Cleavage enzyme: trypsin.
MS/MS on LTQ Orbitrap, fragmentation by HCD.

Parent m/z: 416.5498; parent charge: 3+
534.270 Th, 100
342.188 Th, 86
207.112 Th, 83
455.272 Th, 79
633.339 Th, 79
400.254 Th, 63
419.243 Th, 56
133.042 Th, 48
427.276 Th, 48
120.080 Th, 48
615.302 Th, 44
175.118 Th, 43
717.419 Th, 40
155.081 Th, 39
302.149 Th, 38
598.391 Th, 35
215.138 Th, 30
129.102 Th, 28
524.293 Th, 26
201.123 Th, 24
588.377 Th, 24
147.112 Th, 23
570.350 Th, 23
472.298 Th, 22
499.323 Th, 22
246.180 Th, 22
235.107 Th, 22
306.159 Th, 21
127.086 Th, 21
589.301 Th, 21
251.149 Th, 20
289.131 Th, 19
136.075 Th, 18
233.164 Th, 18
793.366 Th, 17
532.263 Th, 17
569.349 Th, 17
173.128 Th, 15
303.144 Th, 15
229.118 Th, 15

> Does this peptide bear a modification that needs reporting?
Yes, list carbamidomethylation on C5 and carbamidomethylation on C8.

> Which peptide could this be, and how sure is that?
RNAIC(cam)VNC(cam)IK
Confidence in the match: near certain, 99%

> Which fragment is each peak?
147.112	y1 +K
534.270	y4 +NC(cam)I
633.339	y5 +V
793.366	y6 +C(cam)
342.188	b3 +RNA
455.272	b4 +I
615.302	b5 +C(cam)
129.102	y1-H2O
427.276	a4
133.042	imm C(cam)

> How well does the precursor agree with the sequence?
A theoretical m/z of 416.5498 puts the error at +0.1 ppm.

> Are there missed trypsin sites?
1 missed: after R1.

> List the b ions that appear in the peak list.
b3, b4 and b5.

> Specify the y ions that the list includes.
y1, y4, y5 and y6.